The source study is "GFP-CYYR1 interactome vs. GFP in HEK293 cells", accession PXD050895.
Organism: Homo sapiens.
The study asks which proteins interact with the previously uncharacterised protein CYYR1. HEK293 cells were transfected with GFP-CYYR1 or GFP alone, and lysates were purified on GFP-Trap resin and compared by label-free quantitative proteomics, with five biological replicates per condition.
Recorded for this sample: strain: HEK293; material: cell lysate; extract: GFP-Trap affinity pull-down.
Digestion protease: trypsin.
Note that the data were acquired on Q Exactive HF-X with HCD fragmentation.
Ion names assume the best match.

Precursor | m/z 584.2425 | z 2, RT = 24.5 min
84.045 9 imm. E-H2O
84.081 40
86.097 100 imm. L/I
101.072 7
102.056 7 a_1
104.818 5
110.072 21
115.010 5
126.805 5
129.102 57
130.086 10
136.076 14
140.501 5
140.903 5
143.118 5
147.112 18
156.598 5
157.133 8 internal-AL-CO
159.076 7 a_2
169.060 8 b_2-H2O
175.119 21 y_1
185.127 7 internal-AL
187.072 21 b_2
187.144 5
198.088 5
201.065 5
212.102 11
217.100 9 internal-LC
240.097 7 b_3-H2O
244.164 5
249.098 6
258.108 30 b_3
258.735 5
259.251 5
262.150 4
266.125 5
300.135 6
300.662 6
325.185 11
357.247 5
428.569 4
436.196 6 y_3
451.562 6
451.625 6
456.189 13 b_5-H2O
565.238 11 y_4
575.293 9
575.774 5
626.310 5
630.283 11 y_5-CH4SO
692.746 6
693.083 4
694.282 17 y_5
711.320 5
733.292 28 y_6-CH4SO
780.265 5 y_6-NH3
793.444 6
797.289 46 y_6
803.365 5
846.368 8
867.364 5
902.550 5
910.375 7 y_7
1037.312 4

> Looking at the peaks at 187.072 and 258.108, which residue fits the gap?
gap=71.036; residue=alanine (A); residue mass=71.037

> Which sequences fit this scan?
EGALCEENM[+15.9949]R 0.99